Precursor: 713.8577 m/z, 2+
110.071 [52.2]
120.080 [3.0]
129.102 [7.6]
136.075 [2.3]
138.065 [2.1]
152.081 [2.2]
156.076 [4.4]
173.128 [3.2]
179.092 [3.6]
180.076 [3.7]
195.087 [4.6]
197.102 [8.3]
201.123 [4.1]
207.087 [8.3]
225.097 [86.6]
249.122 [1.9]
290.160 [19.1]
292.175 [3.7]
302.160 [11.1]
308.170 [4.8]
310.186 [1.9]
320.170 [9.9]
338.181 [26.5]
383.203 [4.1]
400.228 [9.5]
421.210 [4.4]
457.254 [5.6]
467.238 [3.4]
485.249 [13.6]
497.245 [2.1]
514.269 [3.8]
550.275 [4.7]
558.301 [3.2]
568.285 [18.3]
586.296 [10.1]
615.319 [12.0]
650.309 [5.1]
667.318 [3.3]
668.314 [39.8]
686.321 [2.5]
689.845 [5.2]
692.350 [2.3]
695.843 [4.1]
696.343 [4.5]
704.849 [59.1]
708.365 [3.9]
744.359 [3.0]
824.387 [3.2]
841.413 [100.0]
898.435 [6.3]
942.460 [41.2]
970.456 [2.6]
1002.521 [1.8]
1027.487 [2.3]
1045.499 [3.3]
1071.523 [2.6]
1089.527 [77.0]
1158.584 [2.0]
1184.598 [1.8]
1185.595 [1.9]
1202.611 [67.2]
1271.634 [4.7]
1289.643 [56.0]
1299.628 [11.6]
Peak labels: 400.23 (y4); 514.27 (y5 +N); 615.32 (y6 +T); 744.36 (y7 +E); 841.41 (y8 +P); 421.21 (y8^2); 942.46 (y9 +T); 1089.53 (y10 +F); 1202.61 (y11 +I); 1289.64 (y12 +S); 225.10 (b2 +HS); 338.18 (b3 +I); 485.25 (b4 +F); 586.30 (b5 +T); 1027.49 (b9); 383.20 (y4-NH3); 497.25 (y5-NH3); 824.39 (y8-NH3); 1071.52 (y10-H2O); 1184.60 (y11-H2O); 1185.60 (y11-NH3); 1271.63 (y12-H2O); 207.09 (b2-H2O); 320.17 (b3-H2O); 467.24 (b4-H2O); 568.29 (b5-H2O); 197.10 (a2); 310.19 (a3); 457.25 (a4); 558.30 (a5); 704.85 (precursor-H2O^2); 173.13 (internal-SI-CO); 201.12 (internal-SI); 249.12 (internal-FT); 110.07 (imm. H); 120.08 (imm. F)
Possible identities:
  HSIFTPETNPRAG, probability 0.99
Modifications: none
Calculated monoisotopic mass: 1425.7001 Da
Precursor error: +0.5 ppm
Share of listed intensity explained: 81%
Bond coverage: 9 of 12
Protein match: Plasminogen (PLG, P00747)
Position in protein: 513-525
Observed mass: 1425.701 Da
Residues whose order the peaks leave open: P10-G13

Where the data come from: Organism of origin: Homo sapiens. Recorded for this sample: material: tumor tissue; clinical group: clear cell renal cell carcinoma; extract: HLA class II peptides (Tü39 and L243 immunoprecipitation). Enzyme field: none; sample not digested. Which instrument and fragmentation? LTQ Orbitrap and HCD.